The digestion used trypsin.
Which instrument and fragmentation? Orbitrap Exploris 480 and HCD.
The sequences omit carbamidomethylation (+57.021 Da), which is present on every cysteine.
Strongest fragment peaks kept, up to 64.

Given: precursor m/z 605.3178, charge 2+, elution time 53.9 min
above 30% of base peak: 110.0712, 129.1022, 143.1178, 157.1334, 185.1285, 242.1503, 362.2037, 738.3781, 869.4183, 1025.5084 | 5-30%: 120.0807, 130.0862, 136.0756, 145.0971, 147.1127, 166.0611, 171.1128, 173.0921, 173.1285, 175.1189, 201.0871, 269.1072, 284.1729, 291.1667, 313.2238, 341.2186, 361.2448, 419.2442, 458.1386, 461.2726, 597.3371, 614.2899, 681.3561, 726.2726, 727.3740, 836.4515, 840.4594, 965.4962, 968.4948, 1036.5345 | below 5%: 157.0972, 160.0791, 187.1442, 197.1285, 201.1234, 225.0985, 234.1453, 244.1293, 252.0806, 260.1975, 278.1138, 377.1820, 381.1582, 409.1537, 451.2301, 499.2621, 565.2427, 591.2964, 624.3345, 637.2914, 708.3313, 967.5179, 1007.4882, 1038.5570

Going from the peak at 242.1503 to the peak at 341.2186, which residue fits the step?
A residue mass of 99.0684, that of valine (V), matches the observed gap of 99.0683.

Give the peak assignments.
y1 +K = 147.1127, y2 +S = 234.1453, y3 +G = 291.1667, y4 +A = 362.2037, y5 +V = 461.2726, y6 +Y = 624.3345, y7 +G = 681.3561, y8 +G = 738.3781, y9 +M = 869.4183, y10 +V = 968.4948, y11 +G = 1025.5084, b2 +AI = 185.1285, b3 +G = 242.1503, b4 +V = 341.2186, y1-H2O = 129.1022, y1-NH3 = 130.0862, a2 = 157.1334, a4 = 313.2238, internal GV = 157.0972, internal GGY = 278.1138, internal GGYV = 377.1820, internal MGGY = 409.1537, immonium Y = 136.0756

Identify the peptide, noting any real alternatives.
AIGVMGGYVAGSK
How sure: 99%
Alternative assignments: none found
Apparently also in the isolation window: GLMTTVHSYTNDQQILDQSHK [z=4] - b2 = 171.1128, y2 = 284.1729, y4 = 499.2621, y5 = 614.2899, y6 = 727.3740, y7 = 840.4594